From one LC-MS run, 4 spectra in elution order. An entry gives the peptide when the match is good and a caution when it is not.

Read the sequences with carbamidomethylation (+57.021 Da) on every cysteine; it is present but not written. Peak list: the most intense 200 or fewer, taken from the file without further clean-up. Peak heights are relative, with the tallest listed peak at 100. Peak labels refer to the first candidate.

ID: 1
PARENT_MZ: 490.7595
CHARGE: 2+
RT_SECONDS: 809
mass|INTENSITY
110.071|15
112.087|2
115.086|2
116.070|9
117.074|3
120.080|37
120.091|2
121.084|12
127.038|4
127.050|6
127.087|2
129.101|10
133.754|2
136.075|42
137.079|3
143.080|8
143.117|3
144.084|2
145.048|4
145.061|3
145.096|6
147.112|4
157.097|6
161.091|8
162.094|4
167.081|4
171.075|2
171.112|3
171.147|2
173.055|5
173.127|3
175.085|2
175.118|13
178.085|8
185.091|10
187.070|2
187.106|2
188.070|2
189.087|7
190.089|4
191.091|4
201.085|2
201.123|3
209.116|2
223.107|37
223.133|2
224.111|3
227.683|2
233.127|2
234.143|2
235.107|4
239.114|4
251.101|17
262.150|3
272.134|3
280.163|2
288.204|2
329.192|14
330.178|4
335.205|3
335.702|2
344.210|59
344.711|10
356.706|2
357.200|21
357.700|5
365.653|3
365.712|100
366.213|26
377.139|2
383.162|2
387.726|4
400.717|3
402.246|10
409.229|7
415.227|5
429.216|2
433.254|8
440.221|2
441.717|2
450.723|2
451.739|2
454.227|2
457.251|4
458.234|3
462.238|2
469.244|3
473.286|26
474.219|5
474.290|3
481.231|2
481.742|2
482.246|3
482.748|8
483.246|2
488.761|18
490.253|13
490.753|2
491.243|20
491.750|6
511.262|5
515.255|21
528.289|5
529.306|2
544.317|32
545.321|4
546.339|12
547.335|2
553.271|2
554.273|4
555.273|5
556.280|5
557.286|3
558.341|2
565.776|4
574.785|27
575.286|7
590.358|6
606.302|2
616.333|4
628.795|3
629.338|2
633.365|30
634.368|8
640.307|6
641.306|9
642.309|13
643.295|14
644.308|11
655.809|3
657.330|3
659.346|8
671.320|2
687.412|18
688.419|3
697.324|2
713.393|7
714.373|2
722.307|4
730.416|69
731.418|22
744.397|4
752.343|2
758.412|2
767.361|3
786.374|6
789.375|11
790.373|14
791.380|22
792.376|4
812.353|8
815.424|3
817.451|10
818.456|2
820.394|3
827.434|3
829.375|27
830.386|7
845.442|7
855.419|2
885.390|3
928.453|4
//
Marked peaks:
  175.118 y(1) +R
  262.150 y(2) +S
  433.254 y(3) +K(+43.01)
  546.339 y(4) +L
  633.365 y(5) +S
  730.416 y(6) +P
  365.712 y(6)^2
  817.451 y(7) +S
  409.229 y(7)^2
  251.101 b(2) +YS
  529.306 y(4)-17
  616.333 y(5)-17
  713.393 y(6)-17
  356.706 y(6)-18^2
  357.200 y(6)-17^2
  400.717 y(7)-17^2
  789.375 b(7)-17
  223.107 a(2)
  482.246 p-17^2
  112.087 imm R-17
  136.075 imm Y
  137.079 imm Y isotope
  224.111 a(2) isotope
  357.700 y(6)-17^2 isotope
  366.213 y(6)^2 isotope
  634.368 y(5) isotope
  731.418 y(6) isotope
  818.456 y(7) isotope
ID: YSPSLK(+43.01)SR
Reliability: strong, 90%
Chemical formula: C42H69N13O14
Intensity explained: 36%
Precursor neutral mass: 979.504 Da
Residues the ladder does not order: none

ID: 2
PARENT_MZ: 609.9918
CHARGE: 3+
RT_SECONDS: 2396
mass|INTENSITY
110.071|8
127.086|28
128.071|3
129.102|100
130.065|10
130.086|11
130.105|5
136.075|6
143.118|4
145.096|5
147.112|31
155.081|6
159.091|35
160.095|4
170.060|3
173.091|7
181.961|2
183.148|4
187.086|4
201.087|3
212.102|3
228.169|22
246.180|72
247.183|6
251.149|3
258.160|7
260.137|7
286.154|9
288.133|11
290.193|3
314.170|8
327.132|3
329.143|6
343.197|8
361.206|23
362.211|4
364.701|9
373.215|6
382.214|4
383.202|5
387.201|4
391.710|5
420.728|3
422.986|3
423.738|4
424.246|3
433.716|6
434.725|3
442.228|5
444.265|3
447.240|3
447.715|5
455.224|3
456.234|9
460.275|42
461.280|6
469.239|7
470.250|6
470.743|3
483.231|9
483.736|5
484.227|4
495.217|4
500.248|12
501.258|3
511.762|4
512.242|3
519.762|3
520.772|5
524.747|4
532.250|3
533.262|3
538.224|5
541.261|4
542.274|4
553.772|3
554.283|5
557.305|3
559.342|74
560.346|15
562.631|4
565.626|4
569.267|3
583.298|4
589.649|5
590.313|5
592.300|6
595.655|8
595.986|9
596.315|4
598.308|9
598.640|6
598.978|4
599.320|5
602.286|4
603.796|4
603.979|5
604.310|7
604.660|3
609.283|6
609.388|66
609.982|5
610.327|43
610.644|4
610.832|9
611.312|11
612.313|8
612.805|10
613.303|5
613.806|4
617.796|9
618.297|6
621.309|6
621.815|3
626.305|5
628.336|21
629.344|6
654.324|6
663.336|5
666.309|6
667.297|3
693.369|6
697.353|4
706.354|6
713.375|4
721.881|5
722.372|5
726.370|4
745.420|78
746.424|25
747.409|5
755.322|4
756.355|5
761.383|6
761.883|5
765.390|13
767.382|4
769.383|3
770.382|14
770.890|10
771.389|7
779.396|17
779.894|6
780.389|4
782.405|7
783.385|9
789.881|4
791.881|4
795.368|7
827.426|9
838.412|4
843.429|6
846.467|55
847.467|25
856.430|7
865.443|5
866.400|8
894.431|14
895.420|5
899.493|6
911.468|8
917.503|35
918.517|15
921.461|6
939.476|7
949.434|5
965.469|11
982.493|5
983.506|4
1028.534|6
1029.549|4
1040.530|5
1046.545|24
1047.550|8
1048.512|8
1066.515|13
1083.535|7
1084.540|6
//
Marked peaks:
  147.112 y(1) +K
  246.180 y(2) +V
  361.206 y(3) +D
  460.275 y(4) +V
  559.342 y(5) +V
  745.420 y(6) +W
  373.215 y(6)^2
  846.467 y(7) +T
  423.738 y(7)^2
  917.503 y(8) +A
  1046.545 y(9) +E
  693.369 y(13)^2
  721.881 y(14)^2 +G
  779.396 y(15)^2 +D
  562.631 y(16)^3 +K
  782.405 b(8)
  391.710 b(8)^2
  456.234 b(9)^2 +E
  982.493 b(10) +A
  1083.535 b(11) +T
  542.274 b(11)^2
  129.102 y(1)-18
  130.086 y(1)-17
  228.169 y(2)-18
  343.197 y(3)-18
  364.701 y(6)-17^2
  899.493 y(8)-18
  1028.534 y(9)-18
  713.375 y(14)-17^2
  127.086 b(2)-18^2
  765.390 b(8)-17
  894.431 b(9)-17
  447.715 b(9)-17^2
  965.469 b(10)-17
  483.231 b(10)-17^2
  1066.515 b(11)-17
  533.262 b(11)-18^2
  626.305 b(12)-18^2
  783.385 b(15)-17^2
  603.979 p-18^3
  604.310 p-17^3
  145.096 int. AT-28
  155.081 int. GP
  173.091 int. AT
  201.087 int. EA
  212.102 int. GPG
  258.160 int. WV-28
  260.137 int. TW-28
  286.154 int. WV
  288.133 int. TW
  314.170 int. VVD
  387.201 int. TWV
  469.239 int. PGGKE
  500.248 int. WVVD
  159.091 imm W
  130.105 y(1)-18 isotope
  160.095 imm W isotope
  247.183 y(2) isotope
  362.211 y(3) isotope
  461.280 y(4) isotope
  483.736 b(10)-17^2 isotope
  560.346 y(5) isotope
  746.424 y(6) isotope
  779.894 y(15)^2 isotope
  780.389 y(15)^2 2nd isotope
  847.467 y(7) isotope
  1047.550 y(9) isotope
  1084.540 b(11) isotope
ID: (+43.01)-VKDGPGGKEATWVVDVK
Reliability: weak, 45%
Other possibilities: VK(+43.01)DGPGGKEATWVVDVK, very weak, 20%; VKDGPGGK(+43.01)EATWVVDVK, very weak, 20%
The fragments leave the site open.
Precursor neutral mass: 1826.954 Da

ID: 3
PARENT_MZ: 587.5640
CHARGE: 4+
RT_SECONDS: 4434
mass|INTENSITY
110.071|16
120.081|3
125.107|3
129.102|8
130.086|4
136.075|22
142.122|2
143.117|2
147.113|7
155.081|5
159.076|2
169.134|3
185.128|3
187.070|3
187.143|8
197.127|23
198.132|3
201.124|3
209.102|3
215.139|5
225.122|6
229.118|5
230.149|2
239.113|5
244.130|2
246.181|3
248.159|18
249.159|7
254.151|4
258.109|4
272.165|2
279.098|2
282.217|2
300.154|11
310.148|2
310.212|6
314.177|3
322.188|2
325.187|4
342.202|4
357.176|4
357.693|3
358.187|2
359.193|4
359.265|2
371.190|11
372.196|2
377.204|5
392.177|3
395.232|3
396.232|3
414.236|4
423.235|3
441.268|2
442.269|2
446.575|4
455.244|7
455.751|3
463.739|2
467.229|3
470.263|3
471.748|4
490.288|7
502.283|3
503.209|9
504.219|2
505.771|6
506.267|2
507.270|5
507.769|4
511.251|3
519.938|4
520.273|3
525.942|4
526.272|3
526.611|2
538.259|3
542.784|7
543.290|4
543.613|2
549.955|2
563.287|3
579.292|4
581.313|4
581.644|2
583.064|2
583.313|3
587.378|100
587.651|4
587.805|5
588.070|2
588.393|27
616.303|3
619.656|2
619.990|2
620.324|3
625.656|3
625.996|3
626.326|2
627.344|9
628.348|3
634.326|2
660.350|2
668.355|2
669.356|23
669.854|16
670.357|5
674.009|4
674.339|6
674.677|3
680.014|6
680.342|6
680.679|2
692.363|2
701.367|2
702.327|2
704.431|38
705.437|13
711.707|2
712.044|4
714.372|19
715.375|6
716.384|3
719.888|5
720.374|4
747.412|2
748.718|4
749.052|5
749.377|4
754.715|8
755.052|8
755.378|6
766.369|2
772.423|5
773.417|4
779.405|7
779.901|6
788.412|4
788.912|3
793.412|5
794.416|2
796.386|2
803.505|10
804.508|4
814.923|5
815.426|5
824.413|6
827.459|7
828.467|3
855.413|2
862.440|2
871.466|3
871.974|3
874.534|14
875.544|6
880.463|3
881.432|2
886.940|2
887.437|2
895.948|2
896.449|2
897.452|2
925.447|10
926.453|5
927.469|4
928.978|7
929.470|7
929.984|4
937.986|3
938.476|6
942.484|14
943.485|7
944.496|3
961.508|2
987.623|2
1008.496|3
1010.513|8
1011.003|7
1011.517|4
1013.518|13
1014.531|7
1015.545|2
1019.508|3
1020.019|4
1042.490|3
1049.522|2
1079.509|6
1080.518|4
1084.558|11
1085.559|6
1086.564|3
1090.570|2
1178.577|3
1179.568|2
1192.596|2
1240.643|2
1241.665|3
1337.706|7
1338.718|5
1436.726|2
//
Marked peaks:
  147.113 y(1) +K
  248.159 y(2) +T
  377.204 y(3) +E
  490.288 y(4) +I
  627.344 y(5) +H
  314.177 y(5)^2
  714.372 y(6) +S
  357.693 y(6)^2
  827.459 y(7) +L
  414.236 y(7)^2
  942.484 y(8) +D
  471.748 y(8)^2
  1013.518 y(9) +A
  507.270 y(9)^2
  1084.558 y(10) +A
  542.784 y(10)^2
  1240.643 y(12) +GV
  1337.706 y(13) +P
  669.356 y(13)^2
  446.575 y(13)^3
  779.405 y(15)^2 +HT(-18.01)
  519.938 y(15)^3
  814.923 y(16)^2 +A
  543.613 y(16)^3
  871.466 y(17)^2 +I
  581.313 y(17)^3
  928.978 y(18)^2 +D
  619.656 y(18)^3
  674.009 y(19)^3 +Y
  711.707 y(20)^3 +L
  215.139 b(2) +LT
  1010.513 b(9)
  505.771 b(9)^2
  129.102 y(1)-18
  130.086 y(1)-17
  230.149 y(2)-18
  359.193 y(3)-18
  925.447 y(8)-17
  660.350 y(13)-18^2
  197.127 b(2)-18
  310.212 b(3)-18
  772.423 b(7)-18
  455.244 b(8)-18^2
  187.143 a(2)
  583.064 p-18^4
  583.313 p-17^4
  155.081 int. PG
  159.076 int. AD-28
  185.128 int. IA
  187.070 int. AD
  201.124 int. LS
  209.102 int. AH
  229.118 int. DI
  254.151 int. PGV
  258.109 int. AAD
  279.098 int. YD
  300.154 int. DIA
  322.188 int. IAH
  325.187 int. PGVA
  357.176 int. VAAD
  371.190 int. AADL
  511.251 int. PGVAAD
  110.071 imm H
  136.075 imm Y
  198.132 b(2)-18 isotope
  372.196 int. AADL isotope
  507.769 y(9)^2 isotope
  520.273 y(15)^3 isotope
  543.290 y(10)^2 isotope
  581.644 y(17)^3 isotope
  619.990 y(18)^3 isotope
  620.324 y(18)^3 2nd isotope
  628.348 y(5) isotope
  669.854 y(13)^2 isotope
  670.357 y(13)^2 2nd isotope
  674.339 y(19)^3 isotope
  674.677 y(19)^3 2nd isotope
  712.044 y(20)^3 isotope
  715.375 y(6) isotope
  716.384 y(6) 2nd isotope
  779.901 y(15)^2 isotope
  815.426 y(16)^2 isotope
  828.467 y(7) isotope
  871.974 y(17)^2 isotope
  926.453 y(8)-17 isotope
  943.485 y(8) isotope
  944.496 y(8) 2nd isotope
  1011.517 b(9) isotope
  1014.531 y(9) isotope
  1085.559 y(10) isotope
  1086.564 y(10) 2nd isotope
  1338.718 y(13) isotope
ID: LTLYDIAHT(-18.01)PGVAADLSHIETK
Reliability: very weak, 35%
Other possibilities: LTLYD(-18.01)IAHTPGVAADLSHIETK, very weak, 35%
The fragments leave the site open.
Precursor neutral mass: 2346.227 Da

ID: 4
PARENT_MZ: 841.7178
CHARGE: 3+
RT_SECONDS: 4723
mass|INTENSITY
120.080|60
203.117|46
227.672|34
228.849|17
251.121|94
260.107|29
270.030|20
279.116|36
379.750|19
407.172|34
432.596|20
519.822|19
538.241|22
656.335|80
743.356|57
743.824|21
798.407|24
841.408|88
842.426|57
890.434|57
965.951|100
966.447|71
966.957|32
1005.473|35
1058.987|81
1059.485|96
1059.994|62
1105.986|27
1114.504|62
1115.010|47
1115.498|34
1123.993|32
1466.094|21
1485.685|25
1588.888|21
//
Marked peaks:
  656.335 y(6)
  743.356 y(7) +S
  890.434 y(8) +F
  1005.473 y(9) +D
  965.951 y(17)^2
  1058.987 y(18)^2 +W
  279.116 b(2) +FM
  407.172 b(3) +Q
  1114.504 y(19)-17^2
  251.121 a(2)
  260.107 int. MQ
  120.080 imm F
  966.447 y(17)^2 isotope
  966.957 y(17)^2 2nd isotope
  1059.485 y(18)^2 isotope
  1059.994 y(18)^2 2nd isotope
  1115.010 y(19)-17^2 isotope
ID: FMQWGQFIDHDLDFSPESPAR
Reliability: strong, 90%
Chemical formula: C115H159N29O34S
Intensity explained: 65%
Precursor neutral mass: 2522.132 Da
Residues the ladder does not order: F1-M2, G5-L12, P16-R21

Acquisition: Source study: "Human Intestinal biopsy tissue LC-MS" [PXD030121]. Taxonomy: Homo sapiens. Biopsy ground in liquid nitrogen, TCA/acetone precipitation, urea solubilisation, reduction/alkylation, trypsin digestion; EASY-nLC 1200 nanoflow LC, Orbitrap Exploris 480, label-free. Conditions of this sample: material: colon biopsy tissue; clinical group: severe ulcerative colitis; treatment: none (no infliximab history). Digestion: trypsin. Note that the data were acquired on Orbitrap Exploris 480 with HCD fragmentation.